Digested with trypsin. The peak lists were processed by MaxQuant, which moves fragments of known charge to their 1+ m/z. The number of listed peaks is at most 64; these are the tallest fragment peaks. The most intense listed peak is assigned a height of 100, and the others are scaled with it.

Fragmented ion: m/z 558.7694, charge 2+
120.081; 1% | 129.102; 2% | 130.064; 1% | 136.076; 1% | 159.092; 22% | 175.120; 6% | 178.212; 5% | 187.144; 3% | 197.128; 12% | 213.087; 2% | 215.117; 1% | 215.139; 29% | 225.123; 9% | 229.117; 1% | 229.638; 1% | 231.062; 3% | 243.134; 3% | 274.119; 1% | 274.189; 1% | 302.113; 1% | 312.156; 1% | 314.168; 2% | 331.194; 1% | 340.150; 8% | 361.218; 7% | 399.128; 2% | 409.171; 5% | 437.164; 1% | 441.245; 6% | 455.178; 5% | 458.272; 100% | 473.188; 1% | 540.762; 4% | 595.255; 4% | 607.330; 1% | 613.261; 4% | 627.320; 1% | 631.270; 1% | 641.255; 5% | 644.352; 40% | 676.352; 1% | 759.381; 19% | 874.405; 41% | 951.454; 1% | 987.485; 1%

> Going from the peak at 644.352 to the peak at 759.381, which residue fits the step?
The step is 115.029; aspartate (D) has residue mass 115.027 and matches it.

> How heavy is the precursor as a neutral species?
Neutral mass = 2 × (m/z − 1.00728) = 1115.524 Da.

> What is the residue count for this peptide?
Peptide length = 9 residues.

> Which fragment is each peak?
- imm W, 159.09
- y1, 175.12
- a2, 215.14
- b2-H2O, 225.12
- LD internal, 229.12
- y4²⁺, 229.64
- DD internal, 231.06
- b2, 243.13
- DW-CO internal, 274.12
- y2, 274.19
- DW internal, 302.11
- y5-NH3²⁺, 314.17
- b3-H2O, 340.15
- y3, 361.22
- y4-NH3, 441.25
- b4-H2O, 455.18
- y4, 458.27
- b4, 473.19
- y5-NH3, 627.32
- b5-H2O, 641.26
- y5, 644.35
- y6, 759.38
- y7, 874.41
- y8, 987.49

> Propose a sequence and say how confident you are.
ELDDWPSVR
Confidence: 99%
Alternatives: none

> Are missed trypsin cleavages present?
None were missed.